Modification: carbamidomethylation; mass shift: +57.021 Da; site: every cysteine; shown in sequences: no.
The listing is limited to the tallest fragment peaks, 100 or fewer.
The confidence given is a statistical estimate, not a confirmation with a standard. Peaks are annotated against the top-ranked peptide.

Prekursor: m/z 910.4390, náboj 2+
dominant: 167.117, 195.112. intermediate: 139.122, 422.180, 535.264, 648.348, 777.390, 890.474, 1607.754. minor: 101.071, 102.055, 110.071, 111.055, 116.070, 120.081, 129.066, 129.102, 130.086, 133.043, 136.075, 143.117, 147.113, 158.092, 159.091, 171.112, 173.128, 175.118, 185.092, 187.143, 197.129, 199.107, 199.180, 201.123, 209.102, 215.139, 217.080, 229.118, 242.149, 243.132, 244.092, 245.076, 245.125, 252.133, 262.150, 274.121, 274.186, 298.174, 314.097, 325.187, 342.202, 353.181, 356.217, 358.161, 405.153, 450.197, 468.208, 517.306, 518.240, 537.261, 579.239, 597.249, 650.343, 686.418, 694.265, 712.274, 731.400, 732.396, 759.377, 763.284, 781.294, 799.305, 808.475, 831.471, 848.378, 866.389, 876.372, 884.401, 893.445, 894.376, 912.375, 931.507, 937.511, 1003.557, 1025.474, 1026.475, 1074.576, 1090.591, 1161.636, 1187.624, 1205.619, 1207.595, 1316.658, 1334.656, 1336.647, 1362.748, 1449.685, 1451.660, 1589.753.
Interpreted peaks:
| m/z | ion |
|---|---|
| 175.118 | y1 |
| 262.150 | y2 |
| 422.180 | y3 |
| 535.264 | y4 |
| 648.348 | y5 |
| 777.390 | y6 |
| 890.474 | y7 |
| 1003.557 | y8 |
| 1090.591 | y9 |
| 1205.619 | y10 |
| 1334.656 | y11 |
| 1449.685 | y12 |
| 1607.754 | y14 |
| 158.092 | y1-NH3 |
| 245.125 | y2-NH3 |
| 405.153 | y3-NH3 |
| 518.240 | y4-NH3 |
| 759.377 | y6-H2O |
| 1316.658 | y11-H2O |
| 1589.753 | y14-H2O |
| 195.112 | b2-H2O |
| 252.133 | b3-H2O |
| 353.181 | b4-H2O |
| 468.208 | b5-H2O |
| 597.249 | b6-H2O |
| 712.274 | b7-H2O |
| 799.305 | b8-H2O |
| 1025.474 | b10-H2O |
| 242.149 | a3 |
| 143.117 | internal LG-CO |
| 171.112 | internal LG |
| 173.128 | internal SL-CO |
| 201.123 | internal SL |
| 215.139 | internal IE-CO |
| 217.080 | internal TD |
| 243.132 | internal IE |
| 245.076 | internal DE |
| 274.121 | internal IC |
| 356.217 | internal LIE |
| 102.055 | imm E |
| 133.043 | imm C(cam) |
| 1026.475 | b10-H2O isotope |
Call: [Acetyl]-GLGTDEDSLIEIICSR 99%
PTMs: acetylation on the N-terminus
Chemical formula: C75H126N20O30S
Mass error: -1.9 ppm
Order taken from the database: G1-L2, G3-T4

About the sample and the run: The sample was obtained from Homo sapiens. The sample: run type: fraction series; strain: HCCLM3; material: cells; health: hepatocellular carcinoma; method: Q Exactive, data-dependent LC-MS/MS. The peptide ions were fragmented by HCD.